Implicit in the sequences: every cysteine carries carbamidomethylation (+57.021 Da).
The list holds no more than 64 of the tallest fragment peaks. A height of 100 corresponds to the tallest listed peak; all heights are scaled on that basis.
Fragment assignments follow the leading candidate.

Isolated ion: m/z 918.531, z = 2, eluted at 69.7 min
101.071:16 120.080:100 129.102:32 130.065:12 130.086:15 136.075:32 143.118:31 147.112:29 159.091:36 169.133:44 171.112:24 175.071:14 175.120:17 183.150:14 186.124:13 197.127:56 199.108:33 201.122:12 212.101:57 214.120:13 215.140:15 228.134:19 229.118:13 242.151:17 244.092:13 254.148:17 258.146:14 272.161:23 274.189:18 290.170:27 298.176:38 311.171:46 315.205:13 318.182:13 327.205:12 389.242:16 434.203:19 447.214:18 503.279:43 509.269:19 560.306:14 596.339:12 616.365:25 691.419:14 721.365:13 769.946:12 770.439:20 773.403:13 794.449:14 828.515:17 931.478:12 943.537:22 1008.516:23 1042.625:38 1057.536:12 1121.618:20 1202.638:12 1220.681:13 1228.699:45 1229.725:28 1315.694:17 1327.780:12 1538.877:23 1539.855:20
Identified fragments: 197.127 is b2 | 311.171 is int(PNV) | 1228.699 is y11 | 169.133 is a2 | 503.279 is y4 | 1042.625 is y9 | 298.176 is b3 | 129.102 is y1-H2O | 147.112 is y1 | 290.170 is y2 | 616.365 is y5 | 272.161 is y2-H2O | 1538.877 is y14 | 1008.516 is b10 | 943.537 is y8 | 1121.618 is b11 | 509.269 is b5 | 828.515 is y7 | 389.242 is y3 | 130.086 is y1-NH3 | 794.449 is b8 | 1220.681 is b12 | 1327.780 is y12 | 769.946 is y14 2+ | 596.339 is int(PNVSVV)
Peptide: VPTPNVSVVDLVINVE[+14.0157]K
Conf.: 90%
Mods: methylation on E16 | Formula: C83H142N20O26 | Theoretical neutral mass: 1835.0404 Da | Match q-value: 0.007 | Neutral mass: 1835.047 Da

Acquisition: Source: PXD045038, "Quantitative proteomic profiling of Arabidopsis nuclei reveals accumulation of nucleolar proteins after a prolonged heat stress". This sample is of Arabidopsis thaliana origin. Percoll-gradient nuclei isolation from seedlings; nuclear proteins stacked in SDS-PAGE gel, in-gel trypsin digestion; nanoAcquity nanoLC coupled to Q Exactive Plus, data-dependent acquisition, label-free XIC quantification (Proline). Sample details: strain: Col-0; material: seedling nuclei; time: 15-day-old seedlings; medium: MS medium with 1% sucrose; extract: nuclear protein extract. The sample was digested using trypsin. For these measurements the instrument was Q Exactive Plus.